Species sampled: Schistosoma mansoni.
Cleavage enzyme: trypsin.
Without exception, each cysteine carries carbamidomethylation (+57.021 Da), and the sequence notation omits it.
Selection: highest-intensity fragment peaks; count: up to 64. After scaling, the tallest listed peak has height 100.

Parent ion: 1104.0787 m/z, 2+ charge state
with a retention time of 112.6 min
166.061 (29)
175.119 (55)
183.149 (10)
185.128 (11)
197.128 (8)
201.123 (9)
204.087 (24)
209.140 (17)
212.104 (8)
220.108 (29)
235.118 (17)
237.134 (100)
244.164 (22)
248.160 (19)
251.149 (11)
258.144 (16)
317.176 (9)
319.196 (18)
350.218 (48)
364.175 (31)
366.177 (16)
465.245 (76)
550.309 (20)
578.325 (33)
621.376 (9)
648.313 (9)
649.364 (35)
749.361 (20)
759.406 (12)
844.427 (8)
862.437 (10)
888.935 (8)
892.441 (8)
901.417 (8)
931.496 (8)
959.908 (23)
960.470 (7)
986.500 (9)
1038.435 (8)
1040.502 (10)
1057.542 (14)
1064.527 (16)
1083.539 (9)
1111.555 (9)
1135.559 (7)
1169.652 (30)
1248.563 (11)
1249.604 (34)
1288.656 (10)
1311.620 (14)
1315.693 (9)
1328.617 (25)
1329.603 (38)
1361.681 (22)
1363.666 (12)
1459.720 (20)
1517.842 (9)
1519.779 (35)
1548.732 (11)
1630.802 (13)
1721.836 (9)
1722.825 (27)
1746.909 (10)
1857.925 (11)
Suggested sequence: VHLDIAVGDHALNYQEIATK
Match probability: 0.90
Monoisotopic mass: 2206.1382 Da
Error: +2.1 ppm
Explained intensity: 33%
Protein match: Putative transmembrane transport protein (G4V9Y3)
Location: 115-134
Observed mass: 2206.143 Da
Matched peaks:
209.14 → a2
237.13 → b2
248.16 → y2
319.20 → y3
350.22 → b3
366.18 → int. HLD
465.25 → b4
578.33 → b5
649.36 → b6
1057.54 → b10
1459.72 → y13
1857.93 → y17